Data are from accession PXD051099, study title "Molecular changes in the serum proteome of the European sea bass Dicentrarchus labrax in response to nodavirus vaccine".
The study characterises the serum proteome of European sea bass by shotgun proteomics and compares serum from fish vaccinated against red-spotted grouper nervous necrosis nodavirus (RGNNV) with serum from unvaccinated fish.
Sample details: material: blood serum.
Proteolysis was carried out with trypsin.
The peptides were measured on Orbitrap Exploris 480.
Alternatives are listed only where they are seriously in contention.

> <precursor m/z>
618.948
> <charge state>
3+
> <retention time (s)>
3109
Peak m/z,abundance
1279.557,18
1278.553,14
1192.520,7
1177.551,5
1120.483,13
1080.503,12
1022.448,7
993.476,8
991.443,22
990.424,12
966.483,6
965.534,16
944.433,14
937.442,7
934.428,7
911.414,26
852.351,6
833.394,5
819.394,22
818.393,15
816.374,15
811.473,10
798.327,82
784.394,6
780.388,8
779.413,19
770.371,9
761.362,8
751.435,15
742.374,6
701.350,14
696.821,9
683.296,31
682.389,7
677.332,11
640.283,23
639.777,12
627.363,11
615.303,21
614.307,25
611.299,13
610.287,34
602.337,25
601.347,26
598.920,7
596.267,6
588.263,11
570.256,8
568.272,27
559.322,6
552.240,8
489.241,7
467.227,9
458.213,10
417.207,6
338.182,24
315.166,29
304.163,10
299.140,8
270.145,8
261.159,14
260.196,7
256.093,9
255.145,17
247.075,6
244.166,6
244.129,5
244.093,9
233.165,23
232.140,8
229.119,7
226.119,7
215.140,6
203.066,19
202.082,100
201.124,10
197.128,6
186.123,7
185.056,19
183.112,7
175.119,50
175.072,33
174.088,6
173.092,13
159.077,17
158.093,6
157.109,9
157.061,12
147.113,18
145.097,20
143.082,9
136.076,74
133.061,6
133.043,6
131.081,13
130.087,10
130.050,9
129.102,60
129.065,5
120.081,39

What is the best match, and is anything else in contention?
1. DSAN(deam)KALDQLDDTEYR (confidence 0.95)

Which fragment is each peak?
798.33 = y6, 136.08 = imm. Y, 175.12 = y1, 175.07 = a2, 683.30 = y5, 315.17 = int. AN(deam)K, 568.27 = y4, 911.41 = y7, 338.18 = y2, 203.07 = b2, 185.06 = b2-H2O, 816.37 = b8, 944.43 = b9, 701.35 = b7, 588.26 = b6, 256.09 = b3-H2O, 467.23 = y3, 157.11 = y1-H2O, 570.26 = b6-H2O, 1022.45 = y8-NH3, 158.09 = y1-NH3

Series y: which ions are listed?
y1, y2, y3, y4, y5, y6 and y7.

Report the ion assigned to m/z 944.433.
m/z 944.433 is b9: the first 9 residues (DSANKALDQ), charge 1+.

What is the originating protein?
Apolipoprotein A-I (LOC127362115, A0A8P4GDQ8), residues 45 to 60.